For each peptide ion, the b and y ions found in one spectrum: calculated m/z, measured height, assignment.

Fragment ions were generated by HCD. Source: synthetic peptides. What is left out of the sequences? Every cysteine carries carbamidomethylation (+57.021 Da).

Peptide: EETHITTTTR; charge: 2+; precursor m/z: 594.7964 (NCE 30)
175.119 0.500 <y1>
259.092 0.140 <b2>
276.167 0.040 <y2>
377.214 0.050 <y3>
415.230 0.480 <y7^2+>
465.754 0.560 <y8^2+>
478.262 0.210 <y4>
497.199 0.300 <b4>
530.275 0.150 <y9^2+>
579.310 1.000 <y5>
610.283 0.190 <b5>
692.394 0.710 <y6>
829.453 0.250 <y7>
930.500 0.200 <y8>

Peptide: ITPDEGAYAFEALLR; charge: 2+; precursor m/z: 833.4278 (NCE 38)
175.119 0.460 <y1>
215.139 0.150 <b2>
288.203 0.130 <y2>
401.287 0.100 <y3>
472.324 0.540 <y4>
601.367 0.250 <y5>
726.362 0.040 <y13^2+>
748.435 0.580 <y6>
819.472 0.900 <y7>
982.536 1.000 <y8>
1053.573 0.310 <y9>
1110.594 0.810 <y10>
1239.637 0.600 <y11>
1354.664 0.640 <y12>
1451.717 0.400 <y13>

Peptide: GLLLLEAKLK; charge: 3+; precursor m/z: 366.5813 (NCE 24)
147.113 0.030 <y1>
171.113 0.200 <b2>
230.168 0.030 <y4^2+>
260.197 0.040 <y2>
284.197 0.060 <b3>
351.231 0.210 <y6^2+>
388.292 0.040 <y3>
407.773 0.270 <y7^2+>
459.329 0.190 <y4>
464.315 0.340 <y8^2+>
588.372 0.500 <y5>
701.456 1.000 <y6>
814.540 0.180 <y7>

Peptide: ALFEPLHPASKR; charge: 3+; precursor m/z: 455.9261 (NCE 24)
175.119 0.020 <y1>
185.128 0.160 <b2>
279.672 0.020 <y5^2+>
332.197 0.020 <b3>
348.201 0.090 <y6^2+>
404.743 0.010 <y7^2+>
453.269 0.700 <y8^2+>
517.791 0.130 <y9^2+>
558.336 0.190 <y5>
591.325 1.000 <y10^2+>
647.867 0.030 <y11^2+>
695.395 0.060 <y6>
808.479 0.010 <y7>
905.532 0.080 <y8>

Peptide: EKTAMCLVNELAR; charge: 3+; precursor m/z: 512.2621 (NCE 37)
175.119 0.180 <y1>
246.156 0.120 <y2>
258.145 0.040 <b2>
359.193 0.020 <b3>
359.240 0.200 <y3>
430.230 0.020 <b4>
488.283 0.170 <y4>
561.270 0.030 <b5>
602.326 1.000 <y5>
701.394 0.340 <y6>
721.301 0.090 <b6>
814.478 0.100 <y7>
834.385 0.050 <b7>
974.509 0.020 <y8>

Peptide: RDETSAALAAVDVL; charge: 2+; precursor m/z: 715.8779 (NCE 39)
132.102 0.040 <y1>
231.170 0.120 <y2>
272.135 0.030 <b2>
366.170 0.330 <b7^2+>
401.178 0.040 <b3>
422.712 0.330 <b8^2+>
458.230 0.190 <b9^2+>
493.749 0.020 <b10^2+>
502.226 0.020 <b4>
589.258 0.030 <b5>
660.295 0.210 <b6>
731.332 1.000 <b7>
844.416 0.490 <b8>
915.453 0.330 <b9>
986.490 0.380 <b10>
1085.559 0.040 <b11>
1200.585 0.400 <b12>

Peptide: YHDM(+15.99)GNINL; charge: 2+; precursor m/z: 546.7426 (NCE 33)
132.102 0.150 <y1>
246.145 0.250 <y2>
301.130 0.240 <b2>
310.610 0.020 <b5^2+>
367.632 0.150 <b6^2+>
416.156 0.160 <b3>
424.174 0.070 <b7^2+>
563.192 0.130 <b4>
620.213 0.190 <b5>
734.256 1.000 <b6>
847.340 0.350 <b7>
961.383 0.120 <b8>

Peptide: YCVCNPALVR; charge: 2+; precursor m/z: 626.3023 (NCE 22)
175.119 0.190 <y1>
274.187 0.150 <y2>
324.101 1.000 <b2>
387.271 0.070 <y3>
415.221 0.010 <y7^2+>
423.170 0.350 <b3>
458.309 0.030 <y4>
464.755 0.040 <y8^2+>
544.771 0.390 <y9^2+>
555.361 0.440 <y5>
583.200 0.090 <b4>
669.404 0.300 <y6>
697.243 0.100 <b5>
829.435 0.680 <y7>
865.333 0.020 <b7>
928.503 0.770 <y8>
978.417 0.030 <b8>
1077.486 0.040 <b9>
1088.534 0.030 <y9>

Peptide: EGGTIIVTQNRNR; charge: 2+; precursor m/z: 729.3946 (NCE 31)
175.119 0.470 <y1>
187.071 0.070 <b2>
289.162 0.130 <y2>
345.140 0.210 <b4>
458.225 0.220 <b5>
500.786 0.100 <y8^2+>
571.309 0.120 <b6>
636.363 0.120 <y11^2+>
664.873 1.000 <y12^2+>
788.412 0.140 <y6>
887.481 0.180 <y7>
1000.565 0.090 <y8>
1283.670 0.170 <b12>

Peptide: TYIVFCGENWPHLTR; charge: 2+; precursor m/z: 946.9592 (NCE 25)
175.119 0.081 <y1>
265.118 0.757 <b2>
276.167 0.297 <y2>
378.202 0.811 <b3>
389.251 0.108 <y3>
477.271 0.270 <b4>
526.310 0.054 <y4>
623.362 0.973 <y5>
624.339 0.216 <b5>
635.293 0.081 <y10^2+>
708.828 0.406 <y11^2+>
758.362 0.459 <y12^2+>
809.442 0.243 <y6>
814.904 0.432 <y13^2+>
923.485 0.243 <y7>
1052.527 0.081 <y8>
1109.549 0.648 <y9>
1269.579 0.838 <y10>
1270.556 0.459 <b10>
1416.648 1.000 <y11>
1515.716 0.459 <y12>
1628.800 0.081 <y13>

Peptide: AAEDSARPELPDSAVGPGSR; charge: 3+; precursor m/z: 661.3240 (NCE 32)
143.081 0.390 <b2>
175.119 0.140 <y1>
208.616 0.090 <y4^2+>
272.124 0.080 <b3>
286.661 0.030 <y6^2+>
319.172 0.030 <y3>
416.225 0.270 <y4>
471.736 0.220 <y10^2+>
473.247 1.000 <y5>
474.183 0.030 <b5>
520.754 0.030 <b10^2+>
528.278 0.030 <y11^2+>
572.315 0.570 <y6>
626.794 0.020 <b12^2+>
641.325 0.030 <y13^2+>
643.352 0.240 <y7>
670.310 0.060 <b13^2+>
701.321 0.110 <b7>
705.828 0.040 <b14^2+>
719.376 0.070 <y14^2+>
730.384 0.450 <y8>
754.894 0.200 <y15^2+>
798.410 0.550 <y16^2+>
845.411 0.210 <y9>
855.924 0.850 <y17^2+>
920.445 0.860 <y18^2+>
927.417 0.360 <b9>
942.464 0.420 <y10>
955.964 0.110 <y19^2+>
1040.501 0.510 <b10>
1055.548 0.030 <y11>
1252.580 0.060 <b12>
1281.643 0.080 <y13>
1339.612 0.040 <b13>
1410.650 0.080 <b14>

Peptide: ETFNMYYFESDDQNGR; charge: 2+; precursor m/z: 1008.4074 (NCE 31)
175.119 0.100 <y1>
231.098 0.050 <b2>
232.140 0.040 <y2>
346.183 0.070 <y3>
474.242 0.200 <y4>
492.209 0.090 <b4>
589.269 0.280 <y5>
623.249 0.080 <b5>
704.296 0.080 <y6>
791.328 0.430 <y7>
920.370 0.360 <y8>
1067.439 0.740 <y9>
1230.502 1.000 <y10>
1393.566 0.670 <y11>
1524.606 0.220 <y12>
1638.649 0.130 <y13>

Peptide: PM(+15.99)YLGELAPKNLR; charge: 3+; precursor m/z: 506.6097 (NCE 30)
175.119 0.170 <y1>
245.095 0.260 <b2>
265.674 0.020 <y4^2+>
288.203 0.030 <y2>
314.200 0.750 <y5^2+>
349.719 0.140 <y6^2+>
402.246 0.180 <y3>
406.261 0.210 <y7^2+>
408.159 0.100 <b3>
499.293 0.260 <y9^2+>
521.243 0.070 <b4>
530.341 0.100 <y4>
555.835 0.190 <y10^2+>
578.264 0.050 <b5>
627.394 1.000 <y5>
637.367 0.470 <y11^2+>
698.431 0.220 <y6>
707.307 0.340 <b6>
710.884 0.170 <y12^2+>
811.515 0.070 <y7>
820.391 0.110 <b7>
891.428 0.020 <b8>
940.557 0.020 <y8>
997.579 0.130 <y9>
1110.663 0.020 <y10>

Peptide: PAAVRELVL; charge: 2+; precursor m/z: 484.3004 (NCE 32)
132.102 0.180 <y1>
169.097 0.310 <b2>
231.170 0.070 <y2>
240.134 0.100 <b3>
248.156 0.020 <b5^2+>
312.677 0.160 <b6^2+>
369.219 0.470 <b7^2+>
418.753 0.120 <b8^2+>
495.304 0.030 <b5>
624.346 0.150 <b6>
629.398 0.080 <y5>
728.466 0.150 <y6>
737.430 0.520 <b7>
799.504 0.820 <y7>
836.499 0.230 <b8>
870.541 1.000 <y8>